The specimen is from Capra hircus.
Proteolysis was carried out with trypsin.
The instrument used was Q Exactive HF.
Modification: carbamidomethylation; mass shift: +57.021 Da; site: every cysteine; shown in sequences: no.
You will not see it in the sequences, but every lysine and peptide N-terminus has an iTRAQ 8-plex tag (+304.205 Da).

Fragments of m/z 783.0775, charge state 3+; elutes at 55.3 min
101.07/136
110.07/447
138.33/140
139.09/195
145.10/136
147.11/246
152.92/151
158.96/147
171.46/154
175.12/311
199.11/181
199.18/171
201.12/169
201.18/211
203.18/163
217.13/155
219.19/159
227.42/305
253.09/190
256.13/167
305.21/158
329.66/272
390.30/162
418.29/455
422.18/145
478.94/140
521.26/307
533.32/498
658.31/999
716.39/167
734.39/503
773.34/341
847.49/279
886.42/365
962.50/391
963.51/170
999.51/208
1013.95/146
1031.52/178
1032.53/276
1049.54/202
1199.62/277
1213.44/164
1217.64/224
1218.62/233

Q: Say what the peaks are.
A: 110.07 (immonium H), 175.12 (y1), 201.12 (int SL), 253.09 (int DH), 305.21 (cleaved tag), 329.66 (y5^2), 390.30 (a1), 418.29 (b1), 422.18 (y3), 521.26 (y4), 533.32 (b2), 658.31 (y5), 716.39 (b4-18), 734.39 (b4), 773.34 (y6), 847.49 (b5), 886.42 (y7), 962.50 (b6), 963.51 (b15^2), 999.51 (y8), 1031.52 (b7-18), 1032.53 (b7-17), 1049.54 (b7), 1199.62 (y10), 1217.64 (b9-18), 1218.62 (b9-17)

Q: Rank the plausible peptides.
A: LDSNLDSVSLLIDHVCSR 99%

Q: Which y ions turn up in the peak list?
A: y1, y3, y4, y5, y6, y7, y8 and y10.

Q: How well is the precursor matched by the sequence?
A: The calculated m/z comes out at 783.0791, for an error of -2.1 ppm.